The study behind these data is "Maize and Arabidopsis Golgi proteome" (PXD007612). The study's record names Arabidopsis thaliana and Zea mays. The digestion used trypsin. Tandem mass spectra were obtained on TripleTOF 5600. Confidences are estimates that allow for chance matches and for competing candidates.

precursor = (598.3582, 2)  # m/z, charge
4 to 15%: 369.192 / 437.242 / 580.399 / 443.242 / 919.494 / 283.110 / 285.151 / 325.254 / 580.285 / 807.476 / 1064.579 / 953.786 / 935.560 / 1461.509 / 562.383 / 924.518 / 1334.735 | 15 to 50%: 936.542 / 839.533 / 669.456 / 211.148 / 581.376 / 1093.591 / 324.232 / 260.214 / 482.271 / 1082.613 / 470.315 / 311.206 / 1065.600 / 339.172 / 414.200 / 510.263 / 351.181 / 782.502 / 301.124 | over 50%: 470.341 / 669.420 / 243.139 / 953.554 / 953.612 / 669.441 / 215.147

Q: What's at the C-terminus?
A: Lysine (K)

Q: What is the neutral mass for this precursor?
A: Using (m/z − 1.00728) × 2, the mass is 1194.702 Da.

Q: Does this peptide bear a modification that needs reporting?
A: No modifications to list.

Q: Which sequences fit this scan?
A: LENGIAQPLLK, probability 0.99

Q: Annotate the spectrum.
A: 470.341 = y_4 | 669.420 = y_6 +AQ | 782.502 = y_7 +I | 839.533 = y_8 +G | 953.554 = y_9 +N | 1082.613 = y_10 +E | 243.139 = b_2 +LE | 414.200 = b_4 +NG | 936.542 = b_9 | 581.376 = y_5-17 | 1064.579 = y_10-18 | 1065.600 = y_10-17 | 339.172 = b_3-18 | 510.263 = b_5-17 | 919.494 = b_9-17 | 215.147 = a_2 | 285.151 = int NGI | 324.232 = int PLL

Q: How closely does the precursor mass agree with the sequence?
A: The calculated m/z comes out at 598.3559, for an error of +3.9 ppm.

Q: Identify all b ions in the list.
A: b2, b4 and b9.

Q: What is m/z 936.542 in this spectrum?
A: The ion b_9 accounts for m/z 936.542: the first 9 residues (LENGIAQPL), charge 1+.